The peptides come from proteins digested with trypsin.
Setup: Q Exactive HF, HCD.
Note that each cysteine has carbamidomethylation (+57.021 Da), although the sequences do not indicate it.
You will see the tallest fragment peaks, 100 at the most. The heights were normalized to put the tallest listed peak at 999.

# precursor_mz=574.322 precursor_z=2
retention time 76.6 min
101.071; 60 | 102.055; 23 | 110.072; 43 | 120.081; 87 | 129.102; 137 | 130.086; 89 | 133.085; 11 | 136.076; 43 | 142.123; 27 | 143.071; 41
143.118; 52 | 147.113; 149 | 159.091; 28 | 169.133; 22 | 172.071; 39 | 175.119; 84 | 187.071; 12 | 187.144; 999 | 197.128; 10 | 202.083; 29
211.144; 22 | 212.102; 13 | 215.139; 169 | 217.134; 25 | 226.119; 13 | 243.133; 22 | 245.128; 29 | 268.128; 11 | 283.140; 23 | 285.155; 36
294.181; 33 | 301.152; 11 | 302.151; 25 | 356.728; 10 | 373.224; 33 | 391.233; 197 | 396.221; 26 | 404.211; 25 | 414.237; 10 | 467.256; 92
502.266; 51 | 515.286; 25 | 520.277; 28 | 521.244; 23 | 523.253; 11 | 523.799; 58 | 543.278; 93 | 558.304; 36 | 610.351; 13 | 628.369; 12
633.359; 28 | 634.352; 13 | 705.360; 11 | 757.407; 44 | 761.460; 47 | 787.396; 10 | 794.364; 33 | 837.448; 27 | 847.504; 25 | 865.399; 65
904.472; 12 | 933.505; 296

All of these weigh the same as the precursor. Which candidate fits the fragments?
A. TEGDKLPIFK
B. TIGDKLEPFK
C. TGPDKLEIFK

Pick B, TIGDKLEPFK. Per candidate, the matched b and y ions number 3 for A, 13 for B and 3 for C.

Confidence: high
Ions assigned:
147.113: y1 +K
294.181: y2 +F
391.233: y3 +P
520.277: y4 +E
633.359: y5 +L
761.460: y6 +K
933.505: y8 +GD
467.256: y8++
523.799: y9++ +I
215.139: b2 +TI
515.286: b5 +GDK
628.369: b6 +L
757.407: b7 +E
129.102: y1-H2O
130.086: y1-NH3
373.224: y3-H2O
502.266: y4-H2O
197.128: b2-H2O
610.351: b6-H2O
187.144: a2
217.134: internal PF-CO
243.133: internal LE
245.128: internal PF
301.152: internal GDK
414.237: internal IGDK
102.055: Imm-E
120.081: Imm-F